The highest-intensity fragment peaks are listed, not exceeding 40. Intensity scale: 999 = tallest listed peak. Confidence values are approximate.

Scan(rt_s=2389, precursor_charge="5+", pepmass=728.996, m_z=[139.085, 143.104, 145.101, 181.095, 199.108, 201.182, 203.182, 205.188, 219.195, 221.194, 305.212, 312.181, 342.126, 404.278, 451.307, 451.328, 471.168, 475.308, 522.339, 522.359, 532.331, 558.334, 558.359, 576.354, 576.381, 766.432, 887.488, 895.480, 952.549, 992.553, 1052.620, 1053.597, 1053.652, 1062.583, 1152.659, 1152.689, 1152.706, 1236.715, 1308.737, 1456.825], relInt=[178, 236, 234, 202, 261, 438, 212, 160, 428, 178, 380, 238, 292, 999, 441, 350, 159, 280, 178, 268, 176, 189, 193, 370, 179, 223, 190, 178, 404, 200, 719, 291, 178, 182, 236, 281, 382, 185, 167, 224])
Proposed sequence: (+304.21)-VATPVDWK(+304.21)DGDSVM(+15.99)VLPTIPEDEAK(+304.21)
How sure: 60%
Explained peaks: {"305.212": "tag ion", "404.278": "b1", "451.328": "y1", "522.359": "y2", "558.359": "b3-H2O", "576.354": "b3", "766.432": "y4", "895.480": "y5"}

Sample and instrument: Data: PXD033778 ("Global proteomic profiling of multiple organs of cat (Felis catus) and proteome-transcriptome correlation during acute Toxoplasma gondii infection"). Sample: Felis catus. Conditions of this sample: time: 7 days post-infection. Peptides were generated by digestion with trypsin. Recorded on TripleTOF 5600.